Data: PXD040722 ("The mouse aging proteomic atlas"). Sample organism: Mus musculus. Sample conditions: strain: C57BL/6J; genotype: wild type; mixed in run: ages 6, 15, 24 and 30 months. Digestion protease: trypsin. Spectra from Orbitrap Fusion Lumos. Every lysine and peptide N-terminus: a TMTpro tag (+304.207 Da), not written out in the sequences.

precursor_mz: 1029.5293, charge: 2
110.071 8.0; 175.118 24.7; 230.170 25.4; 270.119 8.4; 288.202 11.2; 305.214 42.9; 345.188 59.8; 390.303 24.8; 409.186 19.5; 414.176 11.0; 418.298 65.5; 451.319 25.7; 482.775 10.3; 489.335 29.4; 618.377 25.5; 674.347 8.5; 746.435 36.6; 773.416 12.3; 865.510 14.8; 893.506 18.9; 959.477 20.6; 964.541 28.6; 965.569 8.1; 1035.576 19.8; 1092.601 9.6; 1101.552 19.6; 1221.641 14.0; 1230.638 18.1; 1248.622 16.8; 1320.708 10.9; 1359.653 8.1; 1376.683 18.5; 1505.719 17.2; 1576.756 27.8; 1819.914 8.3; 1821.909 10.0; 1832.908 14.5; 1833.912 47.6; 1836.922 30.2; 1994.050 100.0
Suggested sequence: LAEQFAAGEVLTDM[+15.9949]SR, probability 99%
Mods: oxidation on M14 | Calculated mass: 2057.0424 Da | Mass error: +0.8 ppm | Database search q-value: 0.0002 | Organism: Mus musculus | Precursor neutral mass: 2057.044 Da | Order taken from the database: L11-D13, M14-S15
Identified fragments:
y1	175.118
whole tag	305.214
y3-CH4SO	345.188
a1	390.303
y3	409.186
b1	418.298
b2	489.335
b3	618.377
y6-CH4SO	674.347
b4	746.435
y7-CH4SO	773.416
a5	865.510
b5	893.506
y9-CH4SO	959.477
b6	964.541
b7	1035.576
b8	1092.601
y11-CH4SO	1101.552
b9	1221.641
y12-CH4SO	1248.622
b10	1320.708
y13-CH4SO	1376.683
y14-CH4SO	1505.719
y15-CH4SO	1576.756